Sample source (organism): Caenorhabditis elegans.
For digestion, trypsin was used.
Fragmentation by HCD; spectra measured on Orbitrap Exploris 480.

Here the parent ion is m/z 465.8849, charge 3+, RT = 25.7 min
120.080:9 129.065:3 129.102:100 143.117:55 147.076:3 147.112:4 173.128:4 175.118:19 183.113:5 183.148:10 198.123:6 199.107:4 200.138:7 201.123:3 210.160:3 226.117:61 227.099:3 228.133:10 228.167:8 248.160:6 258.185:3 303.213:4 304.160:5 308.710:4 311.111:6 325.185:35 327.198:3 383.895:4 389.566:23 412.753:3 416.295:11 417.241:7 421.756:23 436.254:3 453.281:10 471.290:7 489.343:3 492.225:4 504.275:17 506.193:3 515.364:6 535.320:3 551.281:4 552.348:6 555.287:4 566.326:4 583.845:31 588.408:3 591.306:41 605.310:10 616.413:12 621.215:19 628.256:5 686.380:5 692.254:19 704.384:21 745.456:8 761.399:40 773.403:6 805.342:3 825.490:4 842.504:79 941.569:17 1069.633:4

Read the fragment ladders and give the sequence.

Precursor m/z 465.8849 at 3+ works out to 1394.633 Da neutral mass.

From a start of water plus a proton (19.018), the y ions read from the C-terminal end:
y1 175.118: +156.100 = R
y2 304.160: +129.042 = E
y3 417.241: +113.081 = L/I
y4 504.275: +87.034 = S
y5 591.306: +87.031 = S
y6 704.384: +113.078 = L/I
Last y -> MH+ (whole peptide): 691.26 = a gap (residues unknown)

Take a proton (1.007) as the start and read the b series from the N-terminus:
b? 506.193: +505.186 = a gap (residues unknown)
b? 621.215: +115.022 = D
b? 692.254: +71.039 = A
b? 805.342: +113.088 = L/I

Result: <gap 505.186>DALSSLER, incomplete where a mass is shown. L = Leu or Ile.

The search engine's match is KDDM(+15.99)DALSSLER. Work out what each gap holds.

KDDM(+15.99) weighs 505.184, for the gap of 505.186.
Total: 1394.635 Da calculated, 1394.633 Da from the precursor.

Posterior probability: 99%
Annotated peaks: 226.117 (b2-H2O), 591.306 (y5), 704.384 (y6), 175.118 (y1), 692.254 (b6), 621.215 (b5), 504.275 (y4), 417.241 (y3), 311.111 (b5²⁺), 686.380 (y6-H2O), 304.160 (y2), 628.256 (b6-CH4SO), 227.099 (b2-NH3), 506.193 (b4), 805.342 (b7)